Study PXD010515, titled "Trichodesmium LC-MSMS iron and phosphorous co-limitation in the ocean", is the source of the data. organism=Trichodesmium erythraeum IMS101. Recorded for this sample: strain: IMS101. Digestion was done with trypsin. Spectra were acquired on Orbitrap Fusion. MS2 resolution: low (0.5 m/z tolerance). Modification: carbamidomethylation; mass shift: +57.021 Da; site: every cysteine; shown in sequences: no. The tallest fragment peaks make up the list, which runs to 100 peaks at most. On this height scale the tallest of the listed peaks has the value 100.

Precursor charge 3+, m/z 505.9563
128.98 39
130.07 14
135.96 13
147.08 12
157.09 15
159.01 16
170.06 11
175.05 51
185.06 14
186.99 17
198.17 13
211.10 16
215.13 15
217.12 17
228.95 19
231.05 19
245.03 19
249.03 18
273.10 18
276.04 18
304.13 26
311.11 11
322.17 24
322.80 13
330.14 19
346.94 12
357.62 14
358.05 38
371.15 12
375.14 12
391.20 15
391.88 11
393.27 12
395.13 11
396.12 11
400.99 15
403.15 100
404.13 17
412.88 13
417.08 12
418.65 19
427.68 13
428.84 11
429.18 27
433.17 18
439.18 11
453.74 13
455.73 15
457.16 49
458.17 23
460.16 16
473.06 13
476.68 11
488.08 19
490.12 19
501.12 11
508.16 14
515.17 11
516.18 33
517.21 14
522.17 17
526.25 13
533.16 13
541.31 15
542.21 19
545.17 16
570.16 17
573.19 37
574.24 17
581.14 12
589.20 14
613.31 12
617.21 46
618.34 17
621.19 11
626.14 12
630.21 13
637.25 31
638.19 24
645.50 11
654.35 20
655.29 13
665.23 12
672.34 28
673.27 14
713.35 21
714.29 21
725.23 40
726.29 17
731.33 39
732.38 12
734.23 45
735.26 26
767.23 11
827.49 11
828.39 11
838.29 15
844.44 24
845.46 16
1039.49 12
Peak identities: 175.05 is y1 +R, 304.13 is y2 +E, 403.15 is y3 +V, 516.18 is y4 +L, 617.21 is y5 +T, 731.33 is y6 +N, 844.44 is y7 +I, 460.16 is b4, 573.19 is b5 +L, 672.34 is b6 +V, 393.27 is b7 2+ +I, 157.09 is b3 2+ or y1-H2O, 404.13 is y3 iso1, 517.21 is y4 iso1, 574.24 is b5 iso1, 618.34 is y5 iso1, 673.27 is b6 iso1, 732.38 is y6 iso1, 845.46 is y7 iso1
Assignment: SKPM(ox)LVINTLVER
Confidence: very strong, 99%
Precursor mass error: -1.3 ppm
Bond coverage: 9 of 12
Protein match: Uncharacterized protein (Tery_1239, Q116I5)
Residues: 294-306